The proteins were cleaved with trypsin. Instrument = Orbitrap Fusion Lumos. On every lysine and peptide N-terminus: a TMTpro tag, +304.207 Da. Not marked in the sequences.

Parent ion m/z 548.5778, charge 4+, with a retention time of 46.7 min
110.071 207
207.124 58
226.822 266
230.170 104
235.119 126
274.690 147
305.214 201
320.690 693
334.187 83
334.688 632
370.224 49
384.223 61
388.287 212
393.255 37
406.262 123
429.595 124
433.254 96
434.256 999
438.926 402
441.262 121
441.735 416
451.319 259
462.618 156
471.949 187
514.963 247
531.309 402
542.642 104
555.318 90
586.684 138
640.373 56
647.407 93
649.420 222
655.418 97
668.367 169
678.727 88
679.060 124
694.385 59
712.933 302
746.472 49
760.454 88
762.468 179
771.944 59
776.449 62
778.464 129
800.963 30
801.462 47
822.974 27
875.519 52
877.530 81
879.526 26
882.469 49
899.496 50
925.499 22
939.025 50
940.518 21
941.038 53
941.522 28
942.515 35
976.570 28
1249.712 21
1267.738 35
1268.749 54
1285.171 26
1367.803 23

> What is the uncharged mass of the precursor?
The calculation (m/z − 1.00728) × 4 returns 2190.282 Da.

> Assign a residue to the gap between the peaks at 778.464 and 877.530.
Peak-to-peak difference 99.066; matches valine (V), residue mass 99.068.

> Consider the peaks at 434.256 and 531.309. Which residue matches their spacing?
The difference is 97.053, which corresponds to proline (P), residue mass 97.053.

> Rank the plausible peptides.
{"EPHVDKVETPK": 0.99}

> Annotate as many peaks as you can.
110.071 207 Imm-H
207.124 58 int. PH-CO
226.822 266 ?
230.170 104 ?
235.119 126 int. PH
274.690 147 y2 2+
305.214 201 tag ion
320.690 693 ?
334.187 83 int. PHV
334.688 632 b3 2+
370.224 49 ?
384.223 61 b4 2+
388.287 212 ?
393.255 37 ?
406.262 123 a1
429.595 124 ?
433.254 96 ?
434.256 999 b1
438.926 402 b6 3+
441.262 121 ?
441.735 416 b5 2+
451.319 259 y1
462.618 156 ?
471.949 187 b7 3+
514.963 247 b8 3+
531.309 402 b2
542.642 104 ?
555.318 90 ?
586.684 138 y10 3+
640.373 56 a3
647.407 93 int. VDK
649.420 222 y3
655.418 97 y6 2+
668.367 169 b3
678.727 88 ?
679.060 124 ?
694.385 59 ?
712.933 302 y7 2+
746.472 49 int. VDKV
760.454 88 y4-H2O
762.468 179 y8 2+
771.944 59 b8 2+
776.449 62 int. DKVE
778.464 129 y4
800.963 30 ?
801.462 47 ?
822.974 27 ?
875.519 52 ?
877.530 81 y5
879.526 26 y10 2+
882.469 49 b5
899.496 50 ?
925.499 22 ?
939.025 50 ?
940.518 21 ?
941.038 53 ?
941.522 28 ?
942.515 35 ?
976.570 28 ?
1249.712 21 ?
1267.738 35 ?
1268.749 54 ?
1285.171 26 ?
1367.803 23 ?

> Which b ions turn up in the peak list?
b1, b2, b3, b4, b5, b6, b7 and b8.

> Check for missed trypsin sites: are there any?
1 altogether: after K6.